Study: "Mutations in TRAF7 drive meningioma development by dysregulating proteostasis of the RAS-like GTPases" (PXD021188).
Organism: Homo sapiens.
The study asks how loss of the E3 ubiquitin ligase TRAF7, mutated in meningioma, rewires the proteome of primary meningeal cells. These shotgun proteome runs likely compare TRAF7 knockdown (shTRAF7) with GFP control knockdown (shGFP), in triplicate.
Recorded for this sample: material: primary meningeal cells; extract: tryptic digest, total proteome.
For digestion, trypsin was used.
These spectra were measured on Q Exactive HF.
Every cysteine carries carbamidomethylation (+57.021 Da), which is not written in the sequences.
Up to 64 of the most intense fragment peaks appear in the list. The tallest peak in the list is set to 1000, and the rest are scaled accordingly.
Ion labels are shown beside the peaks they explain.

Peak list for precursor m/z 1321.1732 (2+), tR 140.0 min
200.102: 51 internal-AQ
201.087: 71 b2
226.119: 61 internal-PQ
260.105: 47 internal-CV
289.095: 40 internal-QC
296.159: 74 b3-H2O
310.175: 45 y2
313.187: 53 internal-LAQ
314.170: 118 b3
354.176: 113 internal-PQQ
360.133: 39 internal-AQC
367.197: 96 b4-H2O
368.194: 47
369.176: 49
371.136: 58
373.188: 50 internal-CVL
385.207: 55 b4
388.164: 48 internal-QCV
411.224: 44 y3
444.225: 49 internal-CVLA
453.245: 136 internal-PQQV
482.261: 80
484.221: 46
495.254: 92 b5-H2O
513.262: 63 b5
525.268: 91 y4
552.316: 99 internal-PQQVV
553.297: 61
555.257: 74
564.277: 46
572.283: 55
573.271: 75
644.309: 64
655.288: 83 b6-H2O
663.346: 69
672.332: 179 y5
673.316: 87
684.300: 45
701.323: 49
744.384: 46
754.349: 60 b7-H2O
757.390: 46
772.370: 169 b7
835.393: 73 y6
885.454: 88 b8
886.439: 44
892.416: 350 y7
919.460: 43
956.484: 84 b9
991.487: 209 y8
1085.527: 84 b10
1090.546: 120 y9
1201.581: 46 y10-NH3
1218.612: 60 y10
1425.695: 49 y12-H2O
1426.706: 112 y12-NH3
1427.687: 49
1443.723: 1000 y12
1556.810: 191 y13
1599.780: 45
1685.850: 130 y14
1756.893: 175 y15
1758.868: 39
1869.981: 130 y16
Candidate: EALAQCVLAEIPQQVVGYFNTYK, almost certain, 99%
Elemental formula: C120H185N29O36S; Calculated mass: 2640.3258 Da; Error: +2.3 ppm; Share of listed intensity explained: 80%; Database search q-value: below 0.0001; Protein: Copine-3 (CPNE3, O75131); Organism: Homo sapiens; Measured neutral mass: 2640.332 Da; Order not shown by the fragments: E1-A2, C6-V7, P12-Q13, Y22-K23